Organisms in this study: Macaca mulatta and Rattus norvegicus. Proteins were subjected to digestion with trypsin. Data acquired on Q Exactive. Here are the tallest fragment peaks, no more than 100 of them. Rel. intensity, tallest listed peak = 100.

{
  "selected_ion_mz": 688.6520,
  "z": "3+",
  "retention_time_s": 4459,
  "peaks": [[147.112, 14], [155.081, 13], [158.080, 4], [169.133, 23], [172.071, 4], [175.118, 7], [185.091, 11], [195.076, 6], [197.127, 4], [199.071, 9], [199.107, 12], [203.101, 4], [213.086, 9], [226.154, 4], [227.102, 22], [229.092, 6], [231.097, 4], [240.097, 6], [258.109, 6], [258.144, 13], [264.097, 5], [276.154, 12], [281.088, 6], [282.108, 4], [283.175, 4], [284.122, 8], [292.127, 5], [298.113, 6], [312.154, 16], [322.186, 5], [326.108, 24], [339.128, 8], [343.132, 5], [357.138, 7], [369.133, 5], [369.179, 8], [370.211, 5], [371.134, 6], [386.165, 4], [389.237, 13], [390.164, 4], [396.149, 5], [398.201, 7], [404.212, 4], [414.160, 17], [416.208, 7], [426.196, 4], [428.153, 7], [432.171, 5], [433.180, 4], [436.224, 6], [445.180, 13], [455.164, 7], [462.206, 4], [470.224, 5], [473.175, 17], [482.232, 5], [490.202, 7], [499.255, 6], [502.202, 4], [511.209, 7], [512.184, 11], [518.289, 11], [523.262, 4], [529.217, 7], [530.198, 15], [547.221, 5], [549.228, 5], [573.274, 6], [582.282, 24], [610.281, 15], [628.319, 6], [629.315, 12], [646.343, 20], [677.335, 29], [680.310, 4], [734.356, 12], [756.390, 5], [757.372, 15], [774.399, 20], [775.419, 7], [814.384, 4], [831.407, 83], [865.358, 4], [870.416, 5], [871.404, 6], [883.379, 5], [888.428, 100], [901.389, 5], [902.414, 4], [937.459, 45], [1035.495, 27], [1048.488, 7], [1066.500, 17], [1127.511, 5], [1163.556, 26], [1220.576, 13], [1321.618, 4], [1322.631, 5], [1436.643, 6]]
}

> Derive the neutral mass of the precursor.
Take the m/z, subtract 1.00728, multiply what remains by 3, and you get 2062.934 Da.

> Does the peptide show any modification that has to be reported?
Yes, it has deamidation on Q1.

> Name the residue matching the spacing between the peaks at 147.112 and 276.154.
The gap amounts to 129.042; the matching residue is glutamate (E) at residue mass 129.043.

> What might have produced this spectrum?
Q(deam)TSGGPVDTGPEYQQELEK (confidence 0.99)

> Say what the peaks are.
147.112 is y1, 203.101 is a2, 213.086 is b2-H2O, 231.097 is b2, 258.144 is y2-H2O, 276.154 is y2, 284.122 is int. GPE, 312.154 is int. PVD, 357.138 is b4-H2O, 369.179 is int. GPVD, 386.165 is int. QQE, 389.237 is y3, 390.164 is int. PEY, 414.160 is b5-H2O, 432.171 is b5, 470.224 is int. PVDTG, 511.209 is b6-H2O, 529.217 is b6, 549.228 is int. EYQQ, 573.274 is y9-H2O++, 582.282 is y9++, 610.281 is b7-H2O, 629.315 is y5-NH3, 646.343 is y5, 756.390 is y6-H2O, 757.372 is y6-NH3, 774.399 is y6, 883.379 is b10-H2O, 901.389 is b10, 937.459 is y7, 1048.488 is y8-H2O, 1066.500 is y8, 1163.556 is y9, 1220.576 is y10, 1321.618 is y11, 1322.631 is y11 isotope, 1436.643 is y12